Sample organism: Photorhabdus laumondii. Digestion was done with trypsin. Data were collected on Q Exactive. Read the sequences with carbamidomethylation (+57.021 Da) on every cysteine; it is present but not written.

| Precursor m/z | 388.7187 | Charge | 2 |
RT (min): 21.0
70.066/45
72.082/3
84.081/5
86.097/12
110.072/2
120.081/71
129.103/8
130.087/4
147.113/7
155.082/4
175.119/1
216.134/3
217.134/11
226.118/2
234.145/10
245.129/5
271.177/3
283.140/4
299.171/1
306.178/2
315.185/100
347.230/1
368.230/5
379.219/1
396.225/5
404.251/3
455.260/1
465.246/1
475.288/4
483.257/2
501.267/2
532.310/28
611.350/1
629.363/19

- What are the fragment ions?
  147.113 y1+, 234.145 y2+, 347.230 y3+, 404.251 y4+, 475.288 y5+, 532.310 y6+, 629.363 y7+, 315.185 y7++, 245.129 b2+, 129.103 y1-H2O+, 130.087 y1-NH3+, 216.134 y2-H2O+, 611.350 y7-H2O+, 306.178 y7-H2O++, 217.134 a2+, 155.082 internal-PG, 226.118 internal-PGA, 283.140 internal-PGAG, 299.171 internal-GAGI, 396.225 internal-PGAGI, 483.257 internal-PGAGIS, 70.066 imm(P), 84.081 imm(K-NH3), 86.097 imm(L/I), 120.081 imm(F)

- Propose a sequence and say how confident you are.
  FPGAGISK - 0.99

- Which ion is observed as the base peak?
  What appears at m/z 315.185 is y7++, namely the last 7 residues (PGAGISK), charge 2+.

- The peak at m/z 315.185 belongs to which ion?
  Peak at m/z 315.185, assigned y7++: the last 7 residues (PGAGISK), charge 2+.

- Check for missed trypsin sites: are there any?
  No missed sites.

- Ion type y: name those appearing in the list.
  y1, y2, y3, y4, y5, y6 and y7.